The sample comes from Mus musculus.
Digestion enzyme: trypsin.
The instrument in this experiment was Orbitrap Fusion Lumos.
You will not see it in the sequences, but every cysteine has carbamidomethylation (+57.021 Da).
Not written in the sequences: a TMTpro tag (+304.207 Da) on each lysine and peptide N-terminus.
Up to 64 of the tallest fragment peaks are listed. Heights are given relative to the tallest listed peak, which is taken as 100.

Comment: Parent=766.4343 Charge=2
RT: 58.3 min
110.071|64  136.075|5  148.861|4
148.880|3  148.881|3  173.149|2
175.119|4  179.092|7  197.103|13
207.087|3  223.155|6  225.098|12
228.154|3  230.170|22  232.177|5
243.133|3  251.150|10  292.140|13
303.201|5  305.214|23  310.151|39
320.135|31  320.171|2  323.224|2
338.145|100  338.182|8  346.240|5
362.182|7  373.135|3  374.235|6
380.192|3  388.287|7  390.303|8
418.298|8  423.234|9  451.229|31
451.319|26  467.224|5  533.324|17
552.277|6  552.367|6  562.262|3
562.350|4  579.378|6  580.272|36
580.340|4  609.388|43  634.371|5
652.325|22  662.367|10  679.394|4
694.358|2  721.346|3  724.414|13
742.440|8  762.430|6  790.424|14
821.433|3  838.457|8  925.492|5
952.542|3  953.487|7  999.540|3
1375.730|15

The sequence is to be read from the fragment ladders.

The precursor has m/z 766.4343 and charge 2+, which gives a neutral mass of 1530.854 Da.

y ions in order from the C-terminus, measured from water plus a proton (19.018):
y1 451.319: +432.301 = K(+304.21)
y2 579.378: +128.059 = Q
y3 742.440: +163.062 = Y
y5 999.540: +257.100 = a gap that may be A + W, or C(+57.02) + P, or E + Q (this step gives no order)
From the final y ion to the full peptide (MH+): 532.32 = a gap that may be D + L/I, or E + V, after taking off the terminal +304.21 (this step gives no order)

b series | from N-terminus | start H+ (1.007):
b1 418.298: +417.291 = L/I with the terminal +304.21
b2 533.324: +115.026 = D
b3 662.367: +129.043 = E
b4 790.424: +128.057 = Q
b5 953.487: +163.063 = Y
Remaining mass between the last b ion and MH+ - H2O: 560.36 = a gap that may be K(+304.21) + Q (this step gives no order)

The matched peptide reads LDEQYQK and has a calculated mass of 1530.854 Da. Note that the steps do not separate L from I.

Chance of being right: 0.99
Fragment annotation:
immonium Y 136.075
whole tag 305.214
a1 390.303
b1 418.298
y1 451.319
b2 533.324
y2-NH3 562.350
y2 579.378
a3 634.371
b3 662.367
y3 742.440
a4 762.430
b4 790.424
a5 925.492
b5 953.487
y5 999.540